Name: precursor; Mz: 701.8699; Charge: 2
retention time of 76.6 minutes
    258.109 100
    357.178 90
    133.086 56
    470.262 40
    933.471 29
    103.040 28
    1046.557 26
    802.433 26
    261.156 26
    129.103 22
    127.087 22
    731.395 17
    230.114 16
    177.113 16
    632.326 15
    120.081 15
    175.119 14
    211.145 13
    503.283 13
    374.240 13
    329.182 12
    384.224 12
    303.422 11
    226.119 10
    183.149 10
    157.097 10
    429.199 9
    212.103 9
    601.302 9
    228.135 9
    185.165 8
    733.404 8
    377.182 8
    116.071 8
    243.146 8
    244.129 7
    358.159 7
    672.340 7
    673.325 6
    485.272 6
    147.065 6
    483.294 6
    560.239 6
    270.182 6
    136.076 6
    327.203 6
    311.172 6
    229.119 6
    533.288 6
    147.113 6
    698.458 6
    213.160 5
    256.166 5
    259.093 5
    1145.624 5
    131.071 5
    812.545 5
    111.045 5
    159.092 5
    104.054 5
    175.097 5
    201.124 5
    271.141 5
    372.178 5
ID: [Carbamyl]-DVVLMAVEEINK (confidence 90%)
Chemical formula: C60H103N15O21S | Error: +5.6 ppm | Matched intensity: 62% | Observed mass: 1401.725 Da | Residues the ladder does not order: D1-V2
Peak labels: 147.113 is y1+; 261.156 is y2+; 374.240 is y3+; 503.283 is y4+; 632.326 is y5+; 731.395 is y6+; 802.433 is y7+; 933.471 is y8+; 1046.557 is y9+; 1145.624 is y10+; 258.109 is b2+; 357.178 is b3+; 470.262 is b4+; 601.302 is b5+; 672.340 is b6+; 129.103 is y1-H2O+; 243.146 is y2-H2O+; 244.129 is y2-NH3+; 485.272 is y4-H2O+; 230.114 is a2+; 329.182 is a3+; 185.165 is int VL-CO; 201.124 is int VE-CO; 213.160 is int VL; 228.135 is int IN; 229.119 is int VE; 259.093 is int EE; 358.159 is int VEE; 372.178 is int EEI; 429.199 is int AVEE; 104.054 is immonium M

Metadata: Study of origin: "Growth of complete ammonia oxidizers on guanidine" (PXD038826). The material is from Candidatus Nitrospira inopinata. Cleavage enzyme: trypsin. The fragmentation method was HCD, and the measurements were made on Q Exactive HF.